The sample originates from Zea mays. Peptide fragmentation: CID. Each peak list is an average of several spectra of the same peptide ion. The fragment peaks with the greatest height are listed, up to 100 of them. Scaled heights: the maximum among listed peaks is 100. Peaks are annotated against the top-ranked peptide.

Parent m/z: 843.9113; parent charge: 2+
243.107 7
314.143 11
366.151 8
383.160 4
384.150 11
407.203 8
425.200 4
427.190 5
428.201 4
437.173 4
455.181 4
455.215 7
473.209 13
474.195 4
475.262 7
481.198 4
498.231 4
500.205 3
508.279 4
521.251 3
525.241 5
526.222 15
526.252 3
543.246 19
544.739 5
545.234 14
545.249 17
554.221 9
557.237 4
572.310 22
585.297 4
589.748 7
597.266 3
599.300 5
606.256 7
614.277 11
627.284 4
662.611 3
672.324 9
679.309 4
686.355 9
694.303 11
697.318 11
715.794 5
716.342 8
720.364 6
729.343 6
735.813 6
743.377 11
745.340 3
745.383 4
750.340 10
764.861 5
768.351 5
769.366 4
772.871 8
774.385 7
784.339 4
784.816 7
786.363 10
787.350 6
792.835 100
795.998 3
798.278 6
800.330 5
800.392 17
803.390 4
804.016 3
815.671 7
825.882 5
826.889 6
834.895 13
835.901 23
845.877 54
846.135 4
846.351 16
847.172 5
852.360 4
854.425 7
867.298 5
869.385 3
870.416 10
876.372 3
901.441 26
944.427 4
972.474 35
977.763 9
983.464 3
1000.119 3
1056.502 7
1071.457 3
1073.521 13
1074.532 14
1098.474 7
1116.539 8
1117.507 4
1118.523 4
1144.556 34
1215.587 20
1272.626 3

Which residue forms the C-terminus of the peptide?
The residue is arginine (R).

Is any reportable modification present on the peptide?
Nope.

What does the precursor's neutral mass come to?
M = (m/z − 1.00728) × 2 = 1685.808 Da.

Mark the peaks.
mz,ion
243.11,int. NGA
314.14,int. NGAA
383.16,b(5)-H2O
384.15,b(5)-NH3
455.18,b(6)-NH3
475.26,y(4)
525.24,b(7)-H2O
526.22,b(7)-NH3
526.25,b(7)-H2O 13C
543.25,b(7)
572.31,y(5)
597.27,b(8)-NH3
599.30,y(13)-H2O(2+)
614.28,b(8)
672.32,y(15)(2+)
686.36,y(6)
697.32,b(9)-H2O
720.36,y(16)-H2O(2+)
729.34,y(16)(2+)
743.38,y(7)
768.35,b(10)-H2O
769.37,b(10)-H2O 13C
772.87,y(17)(2+)
786.36,b(10)
800.39,y(8)
834.90,p-H2O(2+)
869.39,b(11)-H2O
901.44,y(9)
944.43,b(12)
972.47,y(10)
983.46,b(13)-H2O
1056.50,y(11)-NH3
1073.52,y(11)
1074.53,y(11) 13C
1098.47,b(14)-NH3
1144.56,y(12)
1215.59,y(13)

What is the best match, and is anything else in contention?
AASNGAAATATGGNPSVNR
Probability correct: 99%

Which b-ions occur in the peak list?
b7, b8, b10 and b12.